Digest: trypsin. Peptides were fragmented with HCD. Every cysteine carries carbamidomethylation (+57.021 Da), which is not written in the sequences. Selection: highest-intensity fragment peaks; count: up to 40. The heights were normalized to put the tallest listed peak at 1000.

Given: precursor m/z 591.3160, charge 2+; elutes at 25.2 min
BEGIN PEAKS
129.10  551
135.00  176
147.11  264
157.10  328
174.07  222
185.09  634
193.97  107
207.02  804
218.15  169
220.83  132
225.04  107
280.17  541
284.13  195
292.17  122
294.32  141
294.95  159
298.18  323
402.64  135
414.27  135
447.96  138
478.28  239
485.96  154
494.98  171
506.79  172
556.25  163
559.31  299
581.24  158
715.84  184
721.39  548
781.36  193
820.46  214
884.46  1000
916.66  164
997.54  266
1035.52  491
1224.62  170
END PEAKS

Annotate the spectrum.
147.11 y1 | 218.15 y2 | 478.28 y4 | 721.39 y6 | 884.46 y7 | 997.54 y8 | 185.09 b2 | 298.18 b3 | 1035.52 b9 | 129.10 y1-H2O | 414.27 y4-CH4SO | 820.46 y7-CH4SO | 280.17 b3-H2O | 157.10 a2 | 559.31 prec-CH4SO++ | 292.17 int. YK

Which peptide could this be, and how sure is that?
SPIYKDM(+15.99)LAK
Certainty: 99%

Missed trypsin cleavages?
1 skipped, after K5.

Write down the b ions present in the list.
b2, b3 and b9.

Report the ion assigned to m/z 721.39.
Ion: y6. m/z: 721.39. Corresponds to the last 6 residues (KDMLAK), charge 1+.